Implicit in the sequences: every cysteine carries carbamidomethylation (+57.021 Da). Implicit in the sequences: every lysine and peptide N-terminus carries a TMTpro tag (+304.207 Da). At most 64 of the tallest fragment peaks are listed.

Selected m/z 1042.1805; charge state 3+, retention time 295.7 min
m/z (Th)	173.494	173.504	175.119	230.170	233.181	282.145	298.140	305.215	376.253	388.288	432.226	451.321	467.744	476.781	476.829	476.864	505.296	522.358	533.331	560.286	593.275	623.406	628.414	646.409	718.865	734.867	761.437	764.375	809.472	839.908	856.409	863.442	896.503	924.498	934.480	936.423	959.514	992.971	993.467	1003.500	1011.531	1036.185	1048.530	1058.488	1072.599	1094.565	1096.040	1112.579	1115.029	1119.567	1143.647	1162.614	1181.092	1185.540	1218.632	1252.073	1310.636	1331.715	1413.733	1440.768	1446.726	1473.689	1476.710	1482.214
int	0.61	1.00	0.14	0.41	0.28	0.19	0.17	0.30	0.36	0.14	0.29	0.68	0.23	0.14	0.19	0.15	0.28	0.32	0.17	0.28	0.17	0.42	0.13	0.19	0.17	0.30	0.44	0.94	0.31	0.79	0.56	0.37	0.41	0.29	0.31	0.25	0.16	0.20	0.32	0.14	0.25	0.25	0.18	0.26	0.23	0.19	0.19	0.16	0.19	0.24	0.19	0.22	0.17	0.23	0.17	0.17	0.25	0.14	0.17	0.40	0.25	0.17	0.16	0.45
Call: AEGSDVANAVLDGADCIMLSGETAK with a sodium ion in place of a proton (+21.982 Da) (unlocalised) (confidence 0.90)
From protein: Pyruvate kinase PKM (Pkm, P52480) | Organism: Mus musculus | Observed mass: 3123.520 Da
Identified fragments: 451.321 y1; 522.358 y2; 623.406 y3; 809.472 y5; 896.503 y6; 1413.733 y10; 839.908 y13^2; 1003.500 y16^2; 1096.040 y18^2; 1181.092 y20^2; 1310.636 y23^2; 376.253 b1; 505.296 b2; 764.375 b5; 863.442 b6; 934.480 b7; 1048.530 b8; 1119.567 b9; 1218.632 b10; 1331.715 b11; 1036.185 p-18^3; 305.215 intact tag

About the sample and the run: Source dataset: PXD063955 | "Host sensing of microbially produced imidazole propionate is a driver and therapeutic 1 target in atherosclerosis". Taxon: Mus musculus. Digested with trypsin. Mass spectrometer Orbitrap Fusion, fragmentation HCD.